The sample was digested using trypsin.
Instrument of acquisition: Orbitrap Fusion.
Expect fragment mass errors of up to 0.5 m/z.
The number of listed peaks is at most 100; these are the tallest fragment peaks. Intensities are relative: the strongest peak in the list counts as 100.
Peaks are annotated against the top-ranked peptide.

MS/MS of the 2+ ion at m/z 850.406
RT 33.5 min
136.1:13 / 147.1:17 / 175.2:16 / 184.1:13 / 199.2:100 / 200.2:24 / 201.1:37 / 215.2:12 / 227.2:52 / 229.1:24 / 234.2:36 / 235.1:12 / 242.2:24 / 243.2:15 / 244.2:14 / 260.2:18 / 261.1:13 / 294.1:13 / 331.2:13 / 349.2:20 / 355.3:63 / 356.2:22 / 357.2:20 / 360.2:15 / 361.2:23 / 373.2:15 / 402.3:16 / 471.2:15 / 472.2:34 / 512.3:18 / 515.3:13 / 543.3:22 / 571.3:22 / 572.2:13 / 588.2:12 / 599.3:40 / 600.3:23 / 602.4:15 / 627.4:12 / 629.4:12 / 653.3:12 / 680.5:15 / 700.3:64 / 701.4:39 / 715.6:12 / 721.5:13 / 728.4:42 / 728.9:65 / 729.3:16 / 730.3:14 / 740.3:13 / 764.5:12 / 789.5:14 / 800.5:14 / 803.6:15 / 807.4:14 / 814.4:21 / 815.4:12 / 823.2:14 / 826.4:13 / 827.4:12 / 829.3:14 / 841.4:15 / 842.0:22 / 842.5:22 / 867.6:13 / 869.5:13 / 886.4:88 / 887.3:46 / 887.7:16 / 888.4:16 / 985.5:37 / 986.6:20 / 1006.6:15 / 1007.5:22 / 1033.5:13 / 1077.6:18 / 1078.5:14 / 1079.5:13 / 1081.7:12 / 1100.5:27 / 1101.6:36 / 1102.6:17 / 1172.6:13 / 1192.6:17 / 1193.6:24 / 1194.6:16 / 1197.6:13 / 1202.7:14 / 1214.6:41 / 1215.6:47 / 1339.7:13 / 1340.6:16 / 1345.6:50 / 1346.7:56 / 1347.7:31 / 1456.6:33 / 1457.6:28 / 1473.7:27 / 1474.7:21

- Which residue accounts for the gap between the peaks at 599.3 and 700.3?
  The spacing comes out at 101.0. That corresponds to threonine (T), residue mass 101.0.

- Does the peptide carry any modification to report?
  None.

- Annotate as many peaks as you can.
    147.1 y1 +K
  234.2 y2 +S
  349.2 y3 +D
  512.3 y4 +Y
  599.3 y5 +S
  700.3 y6 +T
  886.4 y7 +W
  985.5 y8 +V
  1100.5 y9 +D
  1214.6 y10 +N
  1345.6 y11 +M
  1473.7 y12 +Q
  227.2 b2 +II
  355.3 b3 +Q
  600.3 b5 +MN
  814.4 b7 +DV
  1101.6 b9 +WT
  331.2 y3-H2O
  1456.6 y12-NH3
  199.2 a2
  841.4 prec-H2O++
  136.1 imm(Y)
  356.2 b3 isotope
  815.4 b7 isotope
  887.3 y7 isotope
  986.6 y8 isotope
  1102.6 b9 isotope
  1457.6 y12-NH3 isotope
  1474.7 y12 isotope

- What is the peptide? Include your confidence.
  IIQMNDVWTSYDSK, very high, 99%